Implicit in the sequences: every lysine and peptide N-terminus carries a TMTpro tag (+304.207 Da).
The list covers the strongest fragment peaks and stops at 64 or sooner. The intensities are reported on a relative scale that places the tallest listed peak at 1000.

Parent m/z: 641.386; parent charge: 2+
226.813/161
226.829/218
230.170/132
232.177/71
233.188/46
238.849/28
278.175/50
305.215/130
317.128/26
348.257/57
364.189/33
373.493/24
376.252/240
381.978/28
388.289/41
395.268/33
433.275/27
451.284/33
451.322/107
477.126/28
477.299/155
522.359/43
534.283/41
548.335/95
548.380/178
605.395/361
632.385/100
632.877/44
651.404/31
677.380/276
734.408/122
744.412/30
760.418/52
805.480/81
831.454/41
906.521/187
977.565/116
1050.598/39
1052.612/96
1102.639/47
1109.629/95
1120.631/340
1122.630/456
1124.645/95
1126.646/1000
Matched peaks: 451.32 is y1 | 548.38 is y2 | 605.40 is y3 | 805.48 is y5 | 906.52 is y6 | 376.25 is b1 | 477.30 is b2 | 548.34 is b3 | 677.38 is b4 | 734.41 is b5 | 831.45 is b6 | 348.26 is a1 | 632.39 is prec-H2O++ | 632.88 is prec-NH3++ | 305.22 is cleaved tag
ID: ATAEGPK
Assignment confidence: confident
Modified residues: only the fixed ones; Molecular formula: C44[13C]14H98N10[15N]4O17; Calculated mass: 1280.7585 Da; Neutral mass: 1280.757 Da

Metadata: Proteolysis: trypsin. Measured on Orbitrap Fusion Lumos.